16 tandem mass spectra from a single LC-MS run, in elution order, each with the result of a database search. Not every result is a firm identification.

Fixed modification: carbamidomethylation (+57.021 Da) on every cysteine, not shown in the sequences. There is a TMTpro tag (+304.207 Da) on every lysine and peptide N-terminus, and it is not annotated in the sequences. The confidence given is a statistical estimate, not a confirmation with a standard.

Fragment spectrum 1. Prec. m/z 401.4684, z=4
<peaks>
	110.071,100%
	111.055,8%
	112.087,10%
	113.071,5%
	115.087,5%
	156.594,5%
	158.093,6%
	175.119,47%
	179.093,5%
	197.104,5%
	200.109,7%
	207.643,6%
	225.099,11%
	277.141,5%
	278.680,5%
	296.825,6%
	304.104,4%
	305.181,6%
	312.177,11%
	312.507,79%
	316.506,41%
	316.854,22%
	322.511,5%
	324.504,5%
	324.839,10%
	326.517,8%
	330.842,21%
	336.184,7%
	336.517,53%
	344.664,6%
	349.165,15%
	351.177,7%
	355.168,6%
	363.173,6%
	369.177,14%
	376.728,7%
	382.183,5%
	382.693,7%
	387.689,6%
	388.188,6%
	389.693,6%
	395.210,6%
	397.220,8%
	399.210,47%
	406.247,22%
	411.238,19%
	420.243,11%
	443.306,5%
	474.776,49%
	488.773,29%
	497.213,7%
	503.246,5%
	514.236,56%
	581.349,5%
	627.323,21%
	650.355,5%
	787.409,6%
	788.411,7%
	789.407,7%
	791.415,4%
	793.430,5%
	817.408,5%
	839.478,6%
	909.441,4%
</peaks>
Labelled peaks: 110.071 H immonium, 112.087 R-NH3 immonium, 156.594 y2++, 158.093 y1-NH3, 175.119 y1, 197.104 SH-CO internal, 200.109 y3++, 225.099 SH internal, 312.177 y2, 376.728 b4++, 382.183 y3-NH3, 382.693 y6++, 399.210 y3, 411.238 b5-H2O++, 420.243 b5++, 488.773 b6++, 497.213 y4-NH3, 503.246 y9++, 514.236 y4, 581.349 b2-NH3, 627.323 y5, 839.478 b5
Possible peptides: {"HRPGSHLDSHR": "99%"}
Backbone bonds with an ion: 8 of 10 | Species: Homo sapiens

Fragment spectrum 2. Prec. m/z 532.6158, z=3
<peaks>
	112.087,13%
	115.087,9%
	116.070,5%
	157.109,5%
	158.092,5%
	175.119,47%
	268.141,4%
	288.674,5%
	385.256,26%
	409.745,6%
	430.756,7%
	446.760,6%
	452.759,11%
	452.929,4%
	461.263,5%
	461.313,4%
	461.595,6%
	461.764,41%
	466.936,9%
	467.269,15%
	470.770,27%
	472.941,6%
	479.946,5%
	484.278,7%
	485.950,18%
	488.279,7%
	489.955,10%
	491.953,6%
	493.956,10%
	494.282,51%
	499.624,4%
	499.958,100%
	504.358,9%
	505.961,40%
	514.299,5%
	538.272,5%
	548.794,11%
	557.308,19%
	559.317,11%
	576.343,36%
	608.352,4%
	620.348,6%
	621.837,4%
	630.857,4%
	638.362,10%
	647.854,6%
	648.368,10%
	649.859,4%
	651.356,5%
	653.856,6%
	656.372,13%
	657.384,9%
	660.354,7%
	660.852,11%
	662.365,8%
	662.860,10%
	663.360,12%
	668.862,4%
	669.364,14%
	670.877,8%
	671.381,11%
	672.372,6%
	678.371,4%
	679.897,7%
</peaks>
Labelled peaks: 112.087 R-NH3 immonium, 157.109 y1-H2O, 158.092 y1-NH3, 175.119 y1, 288.674 b2++, 385.256 y3, 430.756 b4++, 461.313 b1, 461.764 y8-H3PO4++, 470.770 b5-NH3++, 499.958 parent-H3PO4+++, 557.308 b7-H3PO4++, 559.317 b2-NH3, 576.343 b2, 638.362 y6-H3PO4
Possible peptides: {"RDQRPSS[Phospho]PIR": "90%", "RDQRPS[Phospho]SPIR": "10%"}
Backbone bonds with an ion: 5 of 9 | Species: Homo sapiens

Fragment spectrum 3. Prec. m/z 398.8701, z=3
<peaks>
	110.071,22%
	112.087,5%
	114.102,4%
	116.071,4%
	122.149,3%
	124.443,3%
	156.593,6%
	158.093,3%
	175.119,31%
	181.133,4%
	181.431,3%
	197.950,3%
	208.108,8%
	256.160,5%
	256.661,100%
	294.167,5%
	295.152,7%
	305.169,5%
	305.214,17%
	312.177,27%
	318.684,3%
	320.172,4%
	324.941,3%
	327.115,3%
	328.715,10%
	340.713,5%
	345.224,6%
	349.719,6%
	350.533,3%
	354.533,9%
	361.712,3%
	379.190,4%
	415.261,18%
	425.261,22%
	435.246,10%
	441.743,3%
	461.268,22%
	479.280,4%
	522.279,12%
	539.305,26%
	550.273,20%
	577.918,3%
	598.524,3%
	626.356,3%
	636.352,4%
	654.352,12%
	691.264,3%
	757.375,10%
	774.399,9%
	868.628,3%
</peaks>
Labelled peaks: 110.071 H immonium, 112.087 R-NH3 immonium, 156.593 y2++, 158.093 y1-NH3, 175.119 y1, 294.167 y2-H2O, 295.152 y2-NH3, 305.214 tag ion, 312.177 y2, 318.684 y5++, 425.261 y3, 461.268 b2-H3PO4, 522.279 y4-NH3, 539.305 y4, 636.352 y5
Possible peptides: {"SS[Phospho]PNLHR": "70%", "S[Phospho]SPNLHR": "25%"}
Species: Homo sapiens

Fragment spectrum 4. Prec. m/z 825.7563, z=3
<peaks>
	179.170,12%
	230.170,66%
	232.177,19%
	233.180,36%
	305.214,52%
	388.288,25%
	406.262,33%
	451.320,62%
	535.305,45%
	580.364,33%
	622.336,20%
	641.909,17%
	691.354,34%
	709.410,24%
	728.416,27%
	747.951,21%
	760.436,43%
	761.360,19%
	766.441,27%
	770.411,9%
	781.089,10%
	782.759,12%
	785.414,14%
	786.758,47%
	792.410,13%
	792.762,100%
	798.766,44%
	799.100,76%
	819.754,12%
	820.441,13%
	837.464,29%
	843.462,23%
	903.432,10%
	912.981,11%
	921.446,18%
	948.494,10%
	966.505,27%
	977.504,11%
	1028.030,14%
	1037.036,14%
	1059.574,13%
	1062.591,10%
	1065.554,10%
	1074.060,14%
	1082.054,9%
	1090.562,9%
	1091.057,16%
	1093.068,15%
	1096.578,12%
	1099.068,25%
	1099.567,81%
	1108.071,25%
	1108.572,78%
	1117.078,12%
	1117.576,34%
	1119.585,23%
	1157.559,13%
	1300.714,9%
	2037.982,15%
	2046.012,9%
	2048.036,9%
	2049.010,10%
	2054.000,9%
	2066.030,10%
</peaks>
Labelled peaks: 305.214 tag ion, 406.262 b1, 451.320 y1, 535.305 b2, 580.364 y2, 622.336 b3, 691.354 b4-H3PO4, 709.410 y3, 728.416 y7++, 770.411 b9-H3PO4++, 792.410 b5-H3PO4, 792.762 parent-H3PO4+++, 820.441 y4-NH3, 837.464 y4, 843.462 y9++, 921.446 b6-H3PO4, 948.494 y5-H2O, 966.505 y5
Possible peptides: {"TESS[Phospho]TEGKEQEEK with an M+1 precursor": "95%"}
Backbone bonds with an ion: 10 of 12 | Species: Homo sapiens

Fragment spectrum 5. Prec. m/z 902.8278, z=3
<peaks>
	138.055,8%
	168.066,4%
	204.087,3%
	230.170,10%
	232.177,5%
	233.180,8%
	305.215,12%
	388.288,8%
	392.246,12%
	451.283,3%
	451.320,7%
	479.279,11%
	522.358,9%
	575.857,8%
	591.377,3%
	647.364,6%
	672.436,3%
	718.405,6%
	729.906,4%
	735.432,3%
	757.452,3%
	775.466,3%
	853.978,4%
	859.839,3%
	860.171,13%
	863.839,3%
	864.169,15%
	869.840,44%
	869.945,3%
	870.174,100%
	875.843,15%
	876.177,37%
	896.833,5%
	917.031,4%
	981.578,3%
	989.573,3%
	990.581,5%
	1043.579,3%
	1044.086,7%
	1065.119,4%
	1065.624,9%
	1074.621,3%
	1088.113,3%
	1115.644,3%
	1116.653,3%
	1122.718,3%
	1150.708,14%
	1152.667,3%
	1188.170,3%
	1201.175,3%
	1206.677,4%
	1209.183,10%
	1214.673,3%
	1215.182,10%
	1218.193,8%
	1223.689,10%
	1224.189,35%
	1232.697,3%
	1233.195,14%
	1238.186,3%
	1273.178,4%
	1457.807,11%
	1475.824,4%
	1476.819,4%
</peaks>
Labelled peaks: 305.215 tag ion, 392.246 b1, 451.283 a2, 451.320 y1, 479.279 b2, 522.358 y2, 575.857 b6++, 591.377 y3-H3PO4, 647.364 b4, 672.436 PAAK internal, 718.405 b5, 775.466 y5-H3PO4, 869.840 parent-H3PO4+++, 870.174 parent-H3PO4+++ M+1, 917.031 b13++, 1043.579 b16-H3PO4++, 1044.086 b16-H3PO4++ M+1, 1065.119 y16-H3PO4++, 1065.624 y16-H3PO4++ M+1, 1115.644 y8-H3PO4, 1116.653 y8-H3PO4 M+1, 1122.718 a6, 1150.708 b6, 1457.807 y12-H3PO4, 1475.824 b10-NH3, 1476.819 b10-NH3 M+1
Possible peptides: {"SSPAAKPGSTPSRPSS[Phospho]AK with an M+1 precursor": "75%", "SSPAAKPGSTPSRPS[Phospho]SAK with an M+1 precursor": "15%"}
Species: Homo sapiens

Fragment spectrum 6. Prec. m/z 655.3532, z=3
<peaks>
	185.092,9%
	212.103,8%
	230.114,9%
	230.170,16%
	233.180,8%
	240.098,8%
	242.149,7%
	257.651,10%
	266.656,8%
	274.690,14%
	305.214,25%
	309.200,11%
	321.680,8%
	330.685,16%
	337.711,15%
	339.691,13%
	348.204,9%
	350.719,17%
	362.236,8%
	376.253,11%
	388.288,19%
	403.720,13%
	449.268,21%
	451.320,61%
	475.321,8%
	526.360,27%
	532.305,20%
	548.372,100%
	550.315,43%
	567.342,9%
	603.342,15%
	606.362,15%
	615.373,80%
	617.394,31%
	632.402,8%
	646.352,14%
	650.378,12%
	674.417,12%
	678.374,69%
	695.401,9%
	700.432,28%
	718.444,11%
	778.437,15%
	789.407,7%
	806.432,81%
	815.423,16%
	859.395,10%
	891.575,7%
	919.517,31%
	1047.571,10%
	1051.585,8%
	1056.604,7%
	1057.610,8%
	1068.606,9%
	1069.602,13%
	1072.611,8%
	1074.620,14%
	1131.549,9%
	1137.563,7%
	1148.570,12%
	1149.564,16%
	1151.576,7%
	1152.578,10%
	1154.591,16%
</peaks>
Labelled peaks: 212.103 TQ-H2O internal, 230.114 TQ internal, 242.149 QL internal, 274.690 y2++, 305.214 tag ion, 309.200 y3-H3PO4++, 362.236 b1, 449.268 b2, 451.320 y1, 532.305 b3-H2O, 548.372 y2, 550.315 b3, 617.394 y3-H3PO4, 650.378 a4, 678.374 b4, 718.444 y4-H3PO4, 778.437 a5, 789.407 b5-NH3, 806.432 b5, 919.517 b6, 1047.571 b7
Possible peptides: {"GSTQQLQTTS[Phospho]PK": "95%"}
Backbone bonds with an ion: 9 of 11 | Species: Homo sapiens

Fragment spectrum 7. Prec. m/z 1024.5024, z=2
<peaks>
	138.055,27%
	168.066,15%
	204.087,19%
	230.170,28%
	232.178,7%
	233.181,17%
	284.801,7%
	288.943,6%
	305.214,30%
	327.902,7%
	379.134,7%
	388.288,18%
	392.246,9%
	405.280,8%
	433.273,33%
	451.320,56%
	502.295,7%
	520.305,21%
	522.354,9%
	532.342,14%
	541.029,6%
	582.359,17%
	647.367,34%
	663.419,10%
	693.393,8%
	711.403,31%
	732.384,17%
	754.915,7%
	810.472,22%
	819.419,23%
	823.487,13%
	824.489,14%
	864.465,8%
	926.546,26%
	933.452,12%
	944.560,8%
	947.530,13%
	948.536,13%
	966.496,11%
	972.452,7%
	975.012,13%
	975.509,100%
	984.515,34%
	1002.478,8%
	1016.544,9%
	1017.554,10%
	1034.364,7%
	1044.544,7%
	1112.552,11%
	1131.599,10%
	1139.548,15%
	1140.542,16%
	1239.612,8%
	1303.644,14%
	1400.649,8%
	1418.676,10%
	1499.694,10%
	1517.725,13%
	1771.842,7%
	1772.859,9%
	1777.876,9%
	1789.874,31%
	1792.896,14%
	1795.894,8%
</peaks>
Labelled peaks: 305.214 tag ion, 405.280 a1, 433.273 b1, 451.320 y1, 532.342 b2, 582.359 y2, 647.367 b3, 693.393 y3-H2O, 711.403 y3, 810.472 y4, 819.419 b5, 933.452 b6, 947.530 y5, 948.536 y5 M+1, 975.012 parent-H3PO4++, 975.509 parent-H3PO4++ M+1, 1002.478 b7-H3PO4, 1016.544 y6-H3PO4, 1017.554 y6-H3PO4 M+1, 1139.548 b8-H3PO4, 1140.542 b8-H3PO4 M+1
Possible peptides: {"QVDGDNS[Phospho]HVEMK with an M+1 precursor": "99%"}
Backbone bonds with an ion: 10 of 11 | Species: Homo sapiens

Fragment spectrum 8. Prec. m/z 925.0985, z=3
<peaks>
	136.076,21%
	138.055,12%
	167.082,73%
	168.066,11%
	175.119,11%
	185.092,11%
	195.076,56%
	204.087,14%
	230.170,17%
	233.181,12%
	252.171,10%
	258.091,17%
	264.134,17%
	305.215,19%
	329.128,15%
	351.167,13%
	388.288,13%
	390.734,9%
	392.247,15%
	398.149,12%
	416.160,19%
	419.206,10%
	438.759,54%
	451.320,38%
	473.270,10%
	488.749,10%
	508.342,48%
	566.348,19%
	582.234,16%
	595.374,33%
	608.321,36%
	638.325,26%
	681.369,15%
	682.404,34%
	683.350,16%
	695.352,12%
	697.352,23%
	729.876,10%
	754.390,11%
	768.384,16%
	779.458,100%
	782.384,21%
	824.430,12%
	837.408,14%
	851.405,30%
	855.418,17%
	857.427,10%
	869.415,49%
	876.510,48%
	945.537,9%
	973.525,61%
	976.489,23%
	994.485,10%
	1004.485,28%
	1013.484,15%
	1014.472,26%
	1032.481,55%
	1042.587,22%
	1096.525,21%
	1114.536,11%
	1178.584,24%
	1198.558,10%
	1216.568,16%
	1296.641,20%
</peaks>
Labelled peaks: 136.076 Y immonium, 167.082 PS-H2O internal, 185.092 PS internal, 258.091 PC internal, 305.215 tag ion, 329.128 PCA internal, 392.247 b1, 416.160 SPCA internal, 438.759 y6++, 451.320 y1, 473.270 y7-H3PO4++, 508.342 y2, 595.374 y3, 608.321 b3, 682.404 y4, 695.352 b4, 754.390 a5, 779.458 y5, 782.384 b5, 851.405 b6-H2O, 869.415 b6, 876.510 y6, 945.537 y7-H3PO4, 1004.485 a7, 1014.472 b7-H2O, 1032.481 b7, 1042.587 y8-H3PO4, 1198.558 b9-H2O, 1216.568 b9
Possible peptides: {"STDSSSYPSPCASPS[Phospho]PPSSGK with an M+2 precursor": "95%"}
Backbone bonds with an ion: 13 of 20 | Species: Homo sapiens

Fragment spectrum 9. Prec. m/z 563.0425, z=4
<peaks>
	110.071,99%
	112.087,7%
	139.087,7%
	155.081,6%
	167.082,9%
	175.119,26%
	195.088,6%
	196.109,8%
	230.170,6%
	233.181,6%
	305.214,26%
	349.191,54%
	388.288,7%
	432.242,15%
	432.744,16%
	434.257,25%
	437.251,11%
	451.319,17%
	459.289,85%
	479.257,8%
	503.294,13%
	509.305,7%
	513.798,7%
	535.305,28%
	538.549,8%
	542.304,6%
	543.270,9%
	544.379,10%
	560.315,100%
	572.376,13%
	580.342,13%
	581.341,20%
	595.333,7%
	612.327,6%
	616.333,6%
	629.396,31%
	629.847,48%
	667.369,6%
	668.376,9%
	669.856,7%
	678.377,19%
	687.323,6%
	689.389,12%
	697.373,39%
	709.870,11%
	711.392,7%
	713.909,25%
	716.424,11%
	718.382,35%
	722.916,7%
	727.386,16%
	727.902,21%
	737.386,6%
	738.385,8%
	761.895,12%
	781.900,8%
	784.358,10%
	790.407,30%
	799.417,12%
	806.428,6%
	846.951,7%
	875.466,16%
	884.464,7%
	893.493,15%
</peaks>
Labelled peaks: 110.071 H immonium, 112.087 R-NH3 immonium, 155.081 PG internal, 175.119 y1, 195.088 HG internal, 305.214 tag ion, 349.191 y6++, 459.289 b2, 503.294 y4, 538.549 parent-H3PO4++++, 542.304 y5-H2O, 544.379 a3, 560.315 y5, 572.376 b3, 595.333 b9++, 629.396 b4, 629.847 b10-H3PO4++, 669.856 y12-H3PO4++, 678.377 b11-H3PO4++, 697.373 y6, 716.424 b5, 718.382 y13-H3PO4++, 727.902 b12-H3PO4++, 761.895 y14-H3PO4++, 790.407 y15-H3PO4++, 846.951 y16-H3PO4++, 875.466 y17-H3PO4++, 893.493 y8
Possible peptides: {"PGLGSPGRYS[Phospho]PVHGSQLR": "98%"}
Backbone bonds with an ion: 10 of 17 | Species: Homo sapiens

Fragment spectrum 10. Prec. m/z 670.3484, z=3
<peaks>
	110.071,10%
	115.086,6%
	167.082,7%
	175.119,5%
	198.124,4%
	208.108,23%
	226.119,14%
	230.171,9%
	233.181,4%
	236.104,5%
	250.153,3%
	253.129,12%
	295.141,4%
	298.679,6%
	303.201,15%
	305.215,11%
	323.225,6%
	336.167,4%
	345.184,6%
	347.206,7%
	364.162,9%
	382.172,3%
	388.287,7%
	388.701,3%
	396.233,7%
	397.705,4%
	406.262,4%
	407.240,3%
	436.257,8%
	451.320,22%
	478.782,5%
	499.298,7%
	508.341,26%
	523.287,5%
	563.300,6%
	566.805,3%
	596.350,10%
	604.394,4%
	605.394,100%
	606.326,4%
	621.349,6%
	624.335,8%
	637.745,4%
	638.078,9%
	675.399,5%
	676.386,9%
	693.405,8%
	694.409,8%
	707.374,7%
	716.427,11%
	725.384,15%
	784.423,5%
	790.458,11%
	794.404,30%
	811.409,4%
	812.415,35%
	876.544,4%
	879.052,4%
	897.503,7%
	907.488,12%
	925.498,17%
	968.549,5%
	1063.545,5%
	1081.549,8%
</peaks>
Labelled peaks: 198.124 PQ-CO internal, 226.119 PQ internal, 303.201 y3++, 305.215 tag ion, 407.240 y5-NH3++, 436.257 b1, 451.320 y1, 508.341 y2, 523.287 b2, 605.394 y3, 606.326 b3-H2O, 624.335 b3, 707.374 b4-H2O, 716.427 y4-NH3, 725.384 b4, 784.423 a5, 794.404 b5-H2O, 812.415 b5, 897.503 a6, 907.488 b6-H2O, 925.498 b6, 1081.549 b8-H3PO4
Possible peptides: {"MSTTSISS[Phospho]PQPGK": "85%", "MSTTSIS[Phospho]SPQPGK": "10%"}
Backbone bonds with an ion: 9 of 12 | Species: Homo sapiens

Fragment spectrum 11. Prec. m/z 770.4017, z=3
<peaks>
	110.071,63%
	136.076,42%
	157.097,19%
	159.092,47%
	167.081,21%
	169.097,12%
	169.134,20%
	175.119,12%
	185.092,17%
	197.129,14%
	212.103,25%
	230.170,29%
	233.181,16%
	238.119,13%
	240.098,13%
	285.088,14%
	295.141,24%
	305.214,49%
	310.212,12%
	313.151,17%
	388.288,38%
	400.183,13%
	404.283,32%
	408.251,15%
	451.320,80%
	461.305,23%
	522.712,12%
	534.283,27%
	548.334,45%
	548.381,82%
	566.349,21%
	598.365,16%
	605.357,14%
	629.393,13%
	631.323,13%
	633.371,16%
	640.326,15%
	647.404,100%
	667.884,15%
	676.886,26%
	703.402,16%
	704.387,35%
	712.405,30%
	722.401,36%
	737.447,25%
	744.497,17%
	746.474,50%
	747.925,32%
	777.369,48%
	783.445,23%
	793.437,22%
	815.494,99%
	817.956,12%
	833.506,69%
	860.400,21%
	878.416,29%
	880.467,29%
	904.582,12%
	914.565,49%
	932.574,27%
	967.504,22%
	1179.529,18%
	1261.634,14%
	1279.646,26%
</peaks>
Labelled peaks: 157.097 PS-CO internal, 167.081 PS-H2O internal, 169.134 VP-CO internal, 185.092 PS internal, 197.129 VP internal, 295.141 PSQ-H2O internal, 305.214 tag ion, 313.151 PSQ internal, 400.183 PSQS internal, 404.283 b1, 451.320 y1, 461.305 b2, 548.334 b3, 566.349 y2, 629.393 b4-H2O, 640.326 y10-H3PO4++, 647.404 b4, 722.401 y4-H3PO4, 746.474 b5, 793.437 y5-H3PO4, 815.494 b6-H2O, 833.506 b6, 880.467 y6-H3PO4, 904.582 a7, 914.565 b7-H2O, 932.574 b7, 967.504 y7-H3PO4, 1279.646 y10-H3PO4
Possible peptides: {"VGSVVSVPSQSSASS[Phospho]DK": "75%", "VGSVVSVPSQSSAS[Phospho]SDK": "20%"}
Species: Homo sapiens

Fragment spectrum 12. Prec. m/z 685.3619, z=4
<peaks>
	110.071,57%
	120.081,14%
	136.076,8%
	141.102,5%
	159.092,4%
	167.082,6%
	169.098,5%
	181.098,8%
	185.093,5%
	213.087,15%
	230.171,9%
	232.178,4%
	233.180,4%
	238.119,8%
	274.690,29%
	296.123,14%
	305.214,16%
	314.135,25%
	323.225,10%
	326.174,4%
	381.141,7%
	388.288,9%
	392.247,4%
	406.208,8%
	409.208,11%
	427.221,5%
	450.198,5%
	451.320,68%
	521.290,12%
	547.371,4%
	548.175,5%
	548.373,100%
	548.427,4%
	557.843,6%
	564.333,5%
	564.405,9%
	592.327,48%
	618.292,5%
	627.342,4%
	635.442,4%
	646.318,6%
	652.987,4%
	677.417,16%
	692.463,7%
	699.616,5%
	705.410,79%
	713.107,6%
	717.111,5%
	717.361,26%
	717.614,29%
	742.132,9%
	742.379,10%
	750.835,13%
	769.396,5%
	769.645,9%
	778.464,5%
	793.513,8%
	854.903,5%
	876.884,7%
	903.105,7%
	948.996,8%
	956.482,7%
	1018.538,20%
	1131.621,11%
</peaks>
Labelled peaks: 141.102 PA-CO internal, 169.098 PA internal, 185.093 PD-CO internal, 213.087 PD internal, 274.690 y2++, 296.123 PTD-H2O internal, 305.214 tag ion, 314.135 PTD internal, 326.174 DLP internal, 392.247 b1, 427.221 LPTD internal, 451.320 y1, 521.290 b2, 548.175 PS[Phospho]APD internal, 548.373 y2, 564.333 a3, 592.327 b3, 677.417 y3, 705.410 b4, 778.464 y4, 1018.538 b7, 1131.621 b8
Possible peptides: {"SEALPTDLPAPS[Phospho]APDLTEPK with an M+1 precursor": "95%"}
Backbone bonds with an ion: 10 of 19 | Species: Homo sapiens

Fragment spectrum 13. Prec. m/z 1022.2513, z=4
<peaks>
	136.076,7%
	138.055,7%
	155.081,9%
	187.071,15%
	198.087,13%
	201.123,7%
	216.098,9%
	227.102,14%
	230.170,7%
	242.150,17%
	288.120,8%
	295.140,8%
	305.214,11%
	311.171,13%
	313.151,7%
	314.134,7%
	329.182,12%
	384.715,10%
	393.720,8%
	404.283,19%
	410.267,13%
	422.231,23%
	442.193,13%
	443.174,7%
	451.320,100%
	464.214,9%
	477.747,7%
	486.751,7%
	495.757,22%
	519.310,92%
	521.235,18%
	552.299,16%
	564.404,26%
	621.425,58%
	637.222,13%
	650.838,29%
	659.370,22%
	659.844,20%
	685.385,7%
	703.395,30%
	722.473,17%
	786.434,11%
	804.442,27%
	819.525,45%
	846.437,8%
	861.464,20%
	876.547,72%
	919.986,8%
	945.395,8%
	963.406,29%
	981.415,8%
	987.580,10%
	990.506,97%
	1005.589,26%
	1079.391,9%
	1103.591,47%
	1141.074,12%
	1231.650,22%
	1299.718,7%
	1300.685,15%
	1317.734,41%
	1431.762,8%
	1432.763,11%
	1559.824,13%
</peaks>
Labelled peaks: 155.081 GP internal, 187.071 GE internal, 198.087 QS-H2O internal, 201.123 SL internal, 216.098 QS internal, 227.102 PE internal, 242.150 LQ internal, 288.120 TGE internal, 295.140 PSQ-H2O internal, 305.214 tag ion, 311.171 LQS-H2O internal, 313.151 PSQ internal, 329.182 LQS internal, 404.283 b1, 410.267 y5++, 442.193 PSQE internal, 451.320 y1, 519.310 b2, 564.404 y2, 621.425 y3, 659.370 y10++, 685.385 b4-H2O, 703.395 b4, 722.473 y4, 786.434 b5-H2O, 804.442 b5, 819.525 y5, 861.464 b6, 876.547 y6, 987.580 y7-H2O, 990.506 b7, 1005.589 y7, 1103.591 b8, 1231.650 b9, 1299.718 y10-H2O, 1317.734 y10, 1431.762 b11, 1432.763 y11, 1559.824 b12
Possible peptides: {"VDPSTGELQSLQMPES[Phospho]EGPSSLDPSQEGPTGLK": "35%", "VDPSTGELQSLQMPESEGPS[Phospho]SLDPSQEGPTGLK": "30%", "VDPSTGELQSLQMPESEGPSS[Phospho]LDPSQEGPTGLK": "30%"}
Species: Homo sapiens

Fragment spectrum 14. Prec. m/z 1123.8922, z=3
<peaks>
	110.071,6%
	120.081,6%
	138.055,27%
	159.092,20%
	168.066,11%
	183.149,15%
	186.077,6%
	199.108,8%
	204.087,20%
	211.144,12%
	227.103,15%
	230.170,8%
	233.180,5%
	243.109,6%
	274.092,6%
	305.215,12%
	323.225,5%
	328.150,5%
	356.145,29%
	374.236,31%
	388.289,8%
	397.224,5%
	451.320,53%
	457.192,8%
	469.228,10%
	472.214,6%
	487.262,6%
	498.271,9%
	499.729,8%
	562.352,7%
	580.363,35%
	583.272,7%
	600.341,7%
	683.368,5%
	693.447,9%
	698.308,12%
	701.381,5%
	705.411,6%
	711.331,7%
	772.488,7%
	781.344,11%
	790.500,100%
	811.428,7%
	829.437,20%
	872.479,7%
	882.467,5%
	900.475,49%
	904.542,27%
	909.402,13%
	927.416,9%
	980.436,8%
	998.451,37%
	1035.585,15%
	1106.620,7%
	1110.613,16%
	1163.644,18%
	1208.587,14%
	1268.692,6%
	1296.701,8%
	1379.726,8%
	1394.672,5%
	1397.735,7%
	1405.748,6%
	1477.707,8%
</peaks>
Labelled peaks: 159.092 W immonium, 183.149 PL-CO internal, 199.108 TP internal, 211.144 PL internal, 227.103 PE internal, 243.109 NQ internal, 305.215 tag ion, 328.150 PET internal, 356.145 PEE internal, 397.224 PLW internal, 451.320 y1, 457.192 TPEE internal, 469.228 PEEI internal, 472.214 b1, 498.271 PLWT internal, 562.352 y2-H2O, 580.363 y2, 583.272 PEEIN internal, 693.447 y3, 698.308 b3, 701.381 b4-H3PO4, 711.331 PEEINQ internal, 772.488 y4-H2O, 781.344 b4-H2O, 790.500 y4, 829.437 b5-H3PO4, 900.475 b6-H3PO4, 904.542 y5, 909.402 b5-H2O, 927.416 b5, 980.436 b6-H2O, 998.451 b6, 1035.585 y6, 1106.620 y7, 1110.613 b8-H3PO4, 1163.644 y8, 1208.587 b8, 1296.701 b9-H3PO4, 1394.672 b9, 1397.735 b10-H3PO4, 1405.748 y10, 1477.707 b10-H2O
Possible peptides: {"S[Phospho]PETQAPLWTPEEINQGAMNPLEK with an M+1 precursor": "70%", "S[Phospho]PETQAPLWTPEEIN[Deamidated]QGAMNPLEK": "25%", "S[Phospho]PETQAPLWTPEEINQ[Deamidated]GAMNPLEK": "5%"}
Species: Homo sapiens

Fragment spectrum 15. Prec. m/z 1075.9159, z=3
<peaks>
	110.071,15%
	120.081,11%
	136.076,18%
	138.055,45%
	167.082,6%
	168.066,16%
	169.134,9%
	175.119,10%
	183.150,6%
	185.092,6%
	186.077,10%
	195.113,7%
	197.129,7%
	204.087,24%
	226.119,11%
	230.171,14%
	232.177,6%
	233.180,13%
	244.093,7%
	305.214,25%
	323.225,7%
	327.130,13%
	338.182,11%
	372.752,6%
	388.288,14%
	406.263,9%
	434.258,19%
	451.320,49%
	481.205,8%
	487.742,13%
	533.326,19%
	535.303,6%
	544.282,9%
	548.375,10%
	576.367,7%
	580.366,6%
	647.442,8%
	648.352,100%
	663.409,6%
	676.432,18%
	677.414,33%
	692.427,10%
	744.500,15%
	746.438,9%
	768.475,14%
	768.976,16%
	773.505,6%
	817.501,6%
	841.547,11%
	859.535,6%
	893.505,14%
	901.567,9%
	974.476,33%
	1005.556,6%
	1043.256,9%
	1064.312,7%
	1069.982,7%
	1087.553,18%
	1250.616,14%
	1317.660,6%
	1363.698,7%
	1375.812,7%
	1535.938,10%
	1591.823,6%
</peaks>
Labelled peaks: 120.081 F immonium, 136.076 Y immonium, 305.214 tag ion, 327.130 DPN internal, 406.263 a1, 434.258 b1, 451.320 y1, 533.326 b2, 580.366 y2, 648.352 b3, 663.409 y6-H3PO4++, 677.414 y3, 746.438 y4-H3PO4, 768.475 y8-H3PO4++, 768.976 y8-H3PO4++ M+1, 893.505 y5-H3PO4, 974.476 b6, 1087.553 b7, 1250.616 b8, 1363.698 b9, 1535.938 y8-H3PO4, 1591.823 b11
Possible peptides: {"EVDPNDLYIVEPLKFS[Phospho]PEK with an M+1 precursor": "99%"}
Backbone bonds with an ion: 11 of 18 | Species: Homo sapiens

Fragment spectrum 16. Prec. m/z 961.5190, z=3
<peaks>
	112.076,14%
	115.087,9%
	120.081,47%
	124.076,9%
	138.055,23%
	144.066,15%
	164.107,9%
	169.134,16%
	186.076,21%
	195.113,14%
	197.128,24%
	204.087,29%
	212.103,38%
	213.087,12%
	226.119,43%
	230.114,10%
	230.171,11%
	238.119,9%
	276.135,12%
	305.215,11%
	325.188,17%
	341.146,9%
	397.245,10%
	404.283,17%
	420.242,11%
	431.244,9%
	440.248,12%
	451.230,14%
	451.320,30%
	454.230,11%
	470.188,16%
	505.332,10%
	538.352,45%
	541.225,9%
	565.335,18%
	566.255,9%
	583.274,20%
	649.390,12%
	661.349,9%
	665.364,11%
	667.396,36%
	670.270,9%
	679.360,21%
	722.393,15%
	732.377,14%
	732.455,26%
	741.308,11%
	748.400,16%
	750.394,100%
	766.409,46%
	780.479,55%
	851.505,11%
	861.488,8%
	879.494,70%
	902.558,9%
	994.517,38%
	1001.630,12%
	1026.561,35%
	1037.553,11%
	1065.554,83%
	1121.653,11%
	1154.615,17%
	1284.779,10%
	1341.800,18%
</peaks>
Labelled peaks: 120.081 F immonium, 212.103 GTA-H2O internal, 230.114 GTA internal, 305.215 tag ion, 325.188 PNL internal, 420.242 b1, 451.320 y1, 454.230 PNLE internal, 538.352 y2, 583.274 PNLEE internal, 649.390 y3-H2O, 661.349 b4-H2O, 667.396 y3, 679.360 b4, 750.394 b5, 780.479 y4, 994.517 b7, 1037.553 a8, 1065.554 b8, 1121.653 y7
Possible peptides: {"DTGTAPFAPNLEEINNILESK with an M+1 precursor": "90%", "DTGTAPFAPN[Deamidated]LEEINNILESK": "5%"}
Backbone bonds with an ion: 10 of 20 | Species: Homo sapiens

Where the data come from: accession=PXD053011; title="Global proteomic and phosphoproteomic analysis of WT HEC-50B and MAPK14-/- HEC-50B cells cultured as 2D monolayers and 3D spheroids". The biological source of the sample is Homo sapiens. Sample conditions: strain: HEC-50B; material: cells; time: 12 days culture; extract: phosphopeptides (Fe-NTA enrichment); mixed conditions: wild type and MAPK14 knockout, 2D monolayer and 3D spheroid; fraction: 2. The sample was digested using trypsin. How were the spectra acquired? On Orbitrap Exploris 480, using HCD.